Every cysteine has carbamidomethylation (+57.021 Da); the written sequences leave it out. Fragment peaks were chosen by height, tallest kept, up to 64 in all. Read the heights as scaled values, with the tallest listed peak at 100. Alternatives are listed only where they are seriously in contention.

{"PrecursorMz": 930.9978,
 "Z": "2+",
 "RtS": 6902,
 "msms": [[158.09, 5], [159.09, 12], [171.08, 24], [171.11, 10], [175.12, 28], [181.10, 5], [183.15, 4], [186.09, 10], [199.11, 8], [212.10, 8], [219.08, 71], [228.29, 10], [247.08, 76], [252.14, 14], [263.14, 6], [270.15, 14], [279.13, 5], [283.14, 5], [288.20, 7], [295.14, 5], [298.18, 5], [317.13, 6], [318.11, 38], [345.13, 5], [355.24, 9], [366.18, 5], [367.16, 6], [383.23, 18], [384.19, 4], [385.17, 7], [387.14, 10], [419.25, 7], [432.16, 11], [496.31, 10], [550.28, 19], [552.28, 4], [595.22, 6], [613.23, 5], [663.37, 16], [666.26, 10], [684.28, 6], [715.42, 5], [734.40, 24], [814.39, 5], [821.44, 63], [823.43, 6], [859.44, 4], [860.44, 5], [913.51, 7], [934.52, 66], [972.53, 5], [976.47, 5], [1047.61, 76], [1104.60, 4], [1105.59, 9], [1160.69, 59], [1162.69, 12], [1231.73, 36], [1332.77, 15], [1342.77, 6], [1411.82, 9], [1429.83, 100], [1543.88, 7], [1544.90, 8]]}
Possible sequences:
1) DMANPTALLLSAIMMLR | 90%
Mods: none; Formula: C80H141N21O23S3; Precursor error: +7.5 ppm; Explained intensity: 80%; Backbone bonds with an ion: 15 of 16; Precursor neutral mass: 1859.981 Da; Order not shown by the fragments: D1-M2
Ion assignments: 175.12 is y1, 288.20 is y2, 419.25 is y3, 550.28 is y4, 663.37 is y5, 734.40 is y6, 821.44 is y7, 934.52 is y8, 1047.61 is y9, 1160.69 is y10, 1231.73 is y11, 1332.77 is y12, 1429.83 is y13, 715.42 is y13++, 1543.88 is y14, 247.08 is b2, 318.11 is b3, 432.16 is b4, 814.39 is b8, 158.09 is y1-NH3, 1411.82 is y13-H2O, 613.23 is b6-NH3, 684.28 is b7-NH3, 219.08 is a2, 171.11 is int. PT-CO, 181.10 is int. PT-H2O, 186.09 is int. AN, 199.11 is int. PT, 212.10 is int. NP, 252.14 is int. PTA-H2O, 270.15 is int. PTA, 317.13 is int. MAN, 383.23 is int. PTAL, 496.31 is int. PTALL

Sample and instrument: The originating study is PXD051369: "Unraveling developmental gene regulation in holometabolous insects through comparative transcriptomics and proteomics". Sample: Bombyx mori. Recorded for this sample: material: whole animal; time: egg, freshly laid (white); stage: egg. The proteins were cleaved with trypsin. MS2 spectra: HCD, acquired on Orbitrap Exploris 480.